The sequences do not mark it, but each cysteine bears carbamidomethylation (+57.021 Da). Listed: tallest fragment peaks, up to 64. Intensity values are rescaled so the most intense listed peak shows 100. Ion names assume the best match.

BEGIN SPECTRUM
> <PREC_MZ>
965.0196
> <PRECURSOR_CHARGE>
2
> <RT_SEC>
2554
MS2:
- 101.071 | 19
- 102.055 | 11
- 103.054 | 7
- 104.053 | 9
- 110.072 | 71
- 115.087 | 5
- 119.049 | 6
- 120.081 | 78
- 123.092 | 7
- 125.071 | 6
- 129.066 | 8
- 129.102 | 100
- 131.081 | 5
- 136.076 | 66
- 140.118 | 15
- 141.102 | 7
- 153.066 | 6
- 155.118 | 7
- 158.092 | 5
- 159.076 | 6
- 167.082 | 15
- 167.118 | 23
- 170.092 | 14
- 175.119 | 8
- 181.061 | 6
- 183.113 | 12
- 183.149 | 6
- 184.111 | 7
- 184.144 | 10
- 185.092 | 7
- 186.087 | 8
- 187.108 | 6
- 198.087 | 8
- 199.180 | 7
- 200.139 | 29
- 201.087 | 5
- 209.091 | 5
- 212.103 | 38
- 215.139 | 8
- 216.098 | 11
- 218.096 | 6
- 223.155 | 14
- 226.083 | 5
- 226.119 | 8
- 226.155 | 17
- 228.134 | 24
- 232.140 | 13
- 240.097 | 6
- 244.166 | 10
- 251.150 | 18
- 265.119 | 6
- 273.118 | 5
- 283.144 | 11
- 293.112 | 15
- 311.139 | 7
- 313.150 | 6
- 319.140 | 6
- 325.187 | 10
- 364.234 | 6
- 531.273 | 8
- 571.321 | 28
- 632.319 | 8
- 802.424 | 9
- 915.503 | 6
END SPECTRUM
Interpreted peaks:
175.119	y1+ +R
531.273	y4+ +PVC
632.319	y5+ +T
802.424	y7+ +GI
915.503	y8+ +L
187.108	b2+ +SV
158.092	y1-NH3+
104.053	Imm-M
Likeliest peptide: SVLANGMK(succ)LLGITPVCR
Estimated probability: 90%
Not ruled out: none in contention
Calculated monoisotopic mass: 1928.0223 Da
Precursor mass error: +1.2 ppm
Intensity explained: 6%
From protein: Probable arginine--tRNA ligase, mitochondrial (Rars2, Q3U186)
Residues: 561-577
Observed mass: 1928.025 Da

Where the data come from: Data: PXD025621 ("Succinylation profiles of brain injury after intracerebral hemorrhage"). Species sampled: Mus musculus. Recorded for this sample: strain: C57BL/6; material: brain tissue; treatment: sham (saline injection); time: 3 days after surgery; extract: succinyllysine-enriched peptides. Digestion enzyme: trypsin. Measured on Q Exactive HF (HCD).